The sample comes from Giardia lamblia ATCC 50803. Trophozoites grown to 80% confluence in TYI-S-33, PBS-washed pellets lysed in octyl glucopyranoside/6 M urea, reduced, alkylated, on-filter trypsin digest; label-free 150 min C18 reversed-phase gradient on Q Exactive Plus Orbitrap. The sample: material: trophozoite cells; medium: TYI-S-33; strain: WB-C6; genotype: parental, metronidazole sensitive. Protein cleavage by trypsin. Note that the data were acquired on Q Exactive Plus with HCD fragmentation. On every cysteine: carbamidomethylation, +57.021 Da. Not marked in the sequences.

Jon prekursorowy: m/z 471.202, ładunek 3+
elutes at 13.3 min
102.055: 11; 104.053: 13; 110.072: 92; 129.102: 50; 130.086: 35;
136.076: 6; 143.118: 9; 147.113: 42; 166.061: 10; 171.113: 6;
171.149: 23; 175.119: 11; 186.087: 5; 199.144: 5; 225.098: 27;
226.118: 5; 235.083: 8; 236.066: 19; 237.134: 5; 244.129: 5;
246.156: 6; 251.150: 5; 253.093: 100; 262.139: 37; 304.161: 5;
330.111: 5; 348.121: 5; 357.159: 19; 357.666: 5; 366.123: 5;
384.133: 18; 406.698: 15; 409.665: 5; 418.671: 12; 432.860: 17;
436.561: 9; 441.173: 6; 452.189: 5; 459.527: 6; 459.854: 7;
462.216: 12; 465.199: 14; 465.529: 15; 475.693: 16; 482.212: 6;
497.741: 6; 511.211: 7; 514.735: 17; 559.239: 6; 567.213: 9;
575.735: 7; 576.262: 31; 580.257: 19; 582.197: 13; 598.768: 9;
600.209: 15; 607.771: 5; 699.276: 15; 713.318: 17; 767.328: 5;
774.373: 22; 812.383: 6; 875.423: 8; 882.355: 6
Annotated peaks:
y1 147.113
y2 262.139
y4 462.216
y5 576.262
y6 713.318
y7 812.383
y7^2 406.698
y9^2 514.735
y10^2 580.257
y11^3 432.860
b2 253.093
b3 384.133
b5 600.209
b6 699.276
b7^2 418.671
b8^2 475.693
b9^2 511.211
b10^2 575.735
y1-H2O 129.102
y1-NH3 130.086
y2-H2O 244.129
y5-NH3 559.239
b2-H2O 235.083
b3-H2O 366.123
b5-H2O 582.197
b7-H2O^2 409.665
b10-NH3^2 567.213
a2 225.098
p-H2O^3 465.199
p-NH3^3 465.529
internal NA 186.087
internal VH 237.134
internal MSE-H2O 330.111
internal MSE 348.121
internal HNAE 452.189
imm. E 102.055
imm. M 104.053
imm. H 110.072
Putative peptide: DHMSEVHNAEDK [almost certain]
Modified residues: none; Chemical formula: C56H86N18O23S; Intensity explained: 76%; Protein: Vacuolar protein sorting 22 (GL50803_0090710, A8BDI6); Protein positions: 43-54; Observed mass: 1410.584 Da